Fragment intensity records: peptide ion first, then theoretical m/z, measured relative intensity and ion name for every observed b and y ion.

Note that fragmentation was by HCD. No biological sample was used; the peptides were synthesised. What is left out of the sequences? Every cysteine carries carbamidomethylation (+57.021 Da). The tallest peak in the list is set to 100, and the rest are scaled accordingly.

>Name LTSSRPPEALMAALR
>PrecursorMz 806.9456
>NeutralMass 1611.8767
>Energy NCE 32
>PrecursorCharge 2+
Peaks
175.119,35 [y1]
215.139,7 [b2]
288.203,2 [y2]
359.240,2 [y3]
430.277,3 [y4]
470.248,3 [b9++]
486.271,4 [y9++]
526.790,7 [b10++]
534.797,36 [y10++]
545.304,46 [b5]
561.318,3 [y5]
592.311,6 [b11++]
612.848,2 [y11++]
627.829,10 [b12++]
642.357,5 [b6]
656.364,5 [y12++]
663.348,6 [b13++]
674.402,3 [y6]
699.880,3 [y13++]
745.439,17 [y7]
750.404,2 [y14++]
868.452,10 [b8]
874.482,2 [y8]
939.489,5 [b9]
971.534,12 [y9]
1052.573,13 [b10]
1068.587,100 [y10]
1183.614,7 [b11]
1254.651,7 [b12]
1325.688,12 [b13]
1438.772,14 [b14]
$$$$

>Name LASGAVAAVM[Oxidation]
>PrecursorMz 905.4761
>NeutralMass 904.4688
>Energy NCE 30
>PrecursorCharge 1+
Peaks
166.053,72 [y1]
185.128,7 [b2]
265.122,79 [y2]
329.182,32 [b4]
336.159,39 [y3]
400.219,82 [b5]
407.196,58 [y4]
499.287,70 [b6]
506.264,18 [y5]
570.325,100 [b7]
641.362,72 [b8]
$$$$

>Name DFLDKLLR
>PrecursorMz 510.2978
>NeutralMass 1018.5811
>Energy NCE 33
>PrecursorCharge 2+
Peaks
175.119,17 [y1]
263.103,48 [b2]
265.195,6 [y4++]
288.203,9 [y2]
322.708,6 [y5++]
376.187,6 [b3]
379.250,39 [y6++]
401.287,22 [y3]
452.784,41 [y7++]
491.214,3 [b4]
529.382,50 [y4]
644.409,100 [y5]
732.393,3 [b6]
757.493,73 [y6]
845.477,1 [b7]
904.561,1 [y7]
$$$$

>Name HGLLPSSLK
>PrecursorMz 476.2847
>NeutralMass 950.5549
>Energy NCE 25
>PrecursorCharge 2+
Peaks
147.113,47 [y1]
195.088,58 [b2]
259.658,2 [b5++]
260.197,15 [y2]
308.172,32 [b3]
347.229,7 [y3]
421.256,46 [b4]
434.261,3 [y4]
518.309,1 [b5]
531.314,56 [y5]
605.341,6 [b6]
644.398,29 [y6]
692.373,30 [b7]
757.482,33 [y7]
805.457,26 [b8]
814.503,100 [y8]
$$$$

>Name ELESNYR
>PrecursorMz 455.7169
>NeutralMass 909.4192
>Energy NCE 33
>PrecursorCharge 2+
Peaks
175.119,53 [y1]
243.134,8 [b2]
338.182,23 [y2]
452.225,22 [y3]
539.257,100 [y4]
668.300,99 [y5]
781.384,8 [y6]
$$$$

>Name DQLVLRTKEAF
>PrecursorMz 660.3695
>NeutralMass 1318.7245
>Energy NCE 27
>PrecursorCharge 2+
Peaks
166.086,20 [y1]
237.123,16 [y2]
244.093,100 [b2]
357.177,65 [b3]
366.166,8 [y3]
456.245,19 [b4]
477.790,3 [b8++]
482.285,4 [y8++]
494.261,5 [y4]
538.827,23 [y9++]
542.311,61 [b9++]
569.329,8 [b5]
577.830,79 [b10++]
595.309,7 [y5]
602.856,38 [y10++]
725.430,11 [b6]
751.410,16 [y6]
826.478,5 [b7]
864.494,42 [y7]
954.573,24 [b8]
963.562,38 [y8]
1076.646,27 [y9]
1083.616,9 [b9]
1154.653,1 [b10]
$$$$

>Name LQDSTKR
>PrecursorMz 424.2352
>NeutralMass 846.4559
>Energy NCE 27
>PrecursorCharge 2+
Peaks
175.119,15 [y1]
242.150,25 [b2]
303.664,1 [y5++]
357.177,3 [b3]
367.693,23 [y6++]
404.262,1 [y3]
491.294,18 [y4]
606.321,100 [y5]
734.379,23 [y6]
$$$$

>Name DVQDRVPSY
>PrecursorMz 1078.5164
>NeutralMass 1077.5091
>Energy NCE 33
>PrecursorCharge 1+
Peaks
215.103,7 [b2]
269.113,2 [y2]
343.161,18 [b3]
366.166,28 [y3]
458.188,6 [b4]
465.234,7 [y4]
614.289,76 [b5]
621.336,78 [y5]
713.358,27 [b6]
736.362,4 [y6]
810.410,2 [b7]
864.421,5 [y7]
897.442,7 [b8]
963.489,100 [y8]
$$$$

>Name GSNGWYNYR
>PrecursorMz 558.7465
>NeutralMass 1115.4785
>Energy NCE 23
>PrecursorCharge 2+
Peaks
145.061,5 [b2]
175.119,7 [y1]
259.104,3 [b3]
316.125,14 [b4]
338.182,12 [y2]
401.188,2 [y5++]
429.698,2 [y6++]
452.225,28 [y3]
486.720,24 [y7++]
502.204,10 [b5]
530.236,4 [y8++]
615.289,100 [y4]
665.268,2 [b6]
801.368,35 [y5]
858.389,45 [y6]
942.374,1 [b8]
972.432,9 [y7]
$$$$

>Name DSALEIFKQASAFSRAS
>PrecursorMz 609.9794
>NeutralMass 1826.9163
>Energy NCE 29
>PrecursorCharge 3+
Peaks
177.087,2 [y2]
203.066,18 [b2]
274.103,45 [b3]
284.148,7 [y5++]
319.666,3 [y6++]
333.188,5 [y3]
387.187,17 [b4]
420.220,29 [y4]
516.230,19 [b5]
516.772,6 [b9++]
526.778,20 [y10++]
552.290,4 [b10++]
567.289,63 [y5]
595.806,4 [b11++]
600.312,40 [y11++]
629.314,11 [b6]
638.326,42 [y6]
656.854,44 [y12++]
721.375,100 [y13++]
725.358,67 [y7]
776.383,7 [b7]
777.917,59 [y14++]
796.395,30 [y8]
813.436,36 [y15++]
861.944,4 [b16++]
904.477,6 [b8]
924.453,28 [y9]
1032.536,9 [b9]
1052.548,7 [y10]
1103.573,5 [b10]
1199.617,3 [y11]
$$$$

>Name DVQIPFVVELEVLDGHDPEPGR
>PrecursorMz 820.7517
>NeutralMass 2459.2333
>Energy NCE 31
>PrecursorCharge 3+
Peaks
175.119,10 [y1]
215.103,46 [b2]
329.193,30 [y3]
343.161,100 [b3]
456.245,9 [b4]
458.236,3 [y4]
490.215,1 [y9++]
546.757,1 [y10++]
555.289,87 [y5]
596.291,1 [y11++]
660.813,2 [y12++]
670.315,6 [y6]
717.355,5 [y13++]
781.876,4 [y14++]
799.435,2 [b7]
807.374,4 [y7]
831.410,8 [y15++]
864.396,21 [y8]
880.944,7 [y16++]
954.479,6 [y17++]
979.423,15 [y9]
1003.005,30 [y18++]
1092.507,16 [y10]
1115.057,1 [b20++]
1191.575,10 [y11]
1320.618,11 [y12]
1433.702,10 [y13]
1562.745,6 [y14]
1661.813,6 [y15]
1760.881,2 [y16]
$$$$

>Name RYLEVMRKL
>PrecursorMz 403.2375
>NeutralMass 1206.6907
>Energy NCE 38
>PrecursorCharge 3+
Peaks
132.102,11 [y1]
217.132,1 [b3++]
260.197,18 [y2]
274.173,2 [y4++]
320.172,100 [b2]
388.228,6 [y6++]
416.298,21 [y3]
433.256,90 [b3]
474.758,5 [b7++]
538.805,5 [b8++]
547.338,93 [y4]
562.298,79 [b4]
646.407,43 [y5]
661.367,7 [b5]
775.449,15 [y6]
792.407,4 [b6]
888.534,1 [y7]
$$$$

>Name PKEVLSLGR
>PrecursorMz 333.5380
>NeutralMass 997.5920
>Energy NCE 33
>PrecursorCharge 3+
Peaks
173.116,2 [y3++]
175.119,31 [y1]
226.155,15 [b2]
232.140,54 [y2]
345.224,43 [y3]
355.198,21 [b3]
432.257,100 [y4]
454.266,6 [b4]
545.341,6 [y5]
644.409,3 [y6]
$$$$

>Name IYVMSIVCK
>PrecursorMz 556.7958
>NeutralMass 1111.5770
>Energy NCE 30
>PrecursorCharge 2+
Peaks
147.113,4 [y1]
277.155,64 [b2]
307.143,26 [y2]
376.223,13 [b3]
406.212,19 [y3]
519.296,7 [y4]
606.328,31 [y5]
737.368,57 [y6]
836.437,100 [y7]
999.500,27 [y8]
$$$$